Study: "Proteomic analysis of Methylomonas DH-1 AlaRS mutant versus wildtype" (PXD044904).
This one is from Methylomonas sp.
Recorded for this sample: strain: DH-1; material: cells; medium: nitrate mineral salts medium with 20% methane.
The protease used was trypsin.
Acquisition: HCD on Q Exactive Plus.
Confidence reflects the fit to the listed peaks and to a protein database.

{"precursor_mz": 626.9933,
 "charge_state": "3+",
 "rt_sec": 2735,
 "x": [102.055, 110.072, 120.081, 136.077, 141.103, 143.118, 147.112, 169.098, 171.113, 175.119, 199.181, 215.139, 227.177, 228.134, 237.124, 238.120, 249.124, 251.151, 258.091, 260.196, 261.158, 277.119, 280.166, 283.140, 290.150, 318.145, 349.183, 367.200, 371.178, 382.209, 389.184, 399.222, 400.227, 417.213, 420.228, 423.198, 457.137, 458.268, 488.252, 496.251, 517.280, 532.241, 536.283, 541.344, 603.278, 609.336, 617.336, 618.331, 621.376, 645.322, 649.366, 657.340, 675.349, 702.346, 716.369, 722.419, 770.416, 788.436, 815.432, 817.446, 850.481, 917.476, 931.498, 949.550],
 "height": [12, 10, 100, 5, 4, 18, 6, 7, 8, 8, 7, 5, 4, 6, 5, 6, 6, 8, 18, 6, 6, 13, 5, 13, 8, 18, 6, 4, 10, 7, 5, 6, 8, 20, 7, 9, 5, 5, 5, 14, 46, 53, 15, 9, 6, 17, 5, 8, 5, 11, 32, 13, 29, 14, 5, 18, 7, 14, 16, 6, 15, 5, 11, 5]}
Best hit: (+57.02)-VAPYVDIFEIGTPC(+57.02)IK 0.70; anything else 0.30
Precursor neutral mass: 1877.958 Da
Explained peaks: y1 147.11, y2 260.20, y3 420.23, y4 517.28, y5 618.33, y6 675.35, y7 788.44, y8 917.48, b2 228.13, b4 488.25, b6 702.35, b7 815.43, y6-H2O 657.34, y7-H2O 770.42, PC(+57.02)I internal 371.18, E immonium 102.06, F immonium 120.08, Y immonium 136.08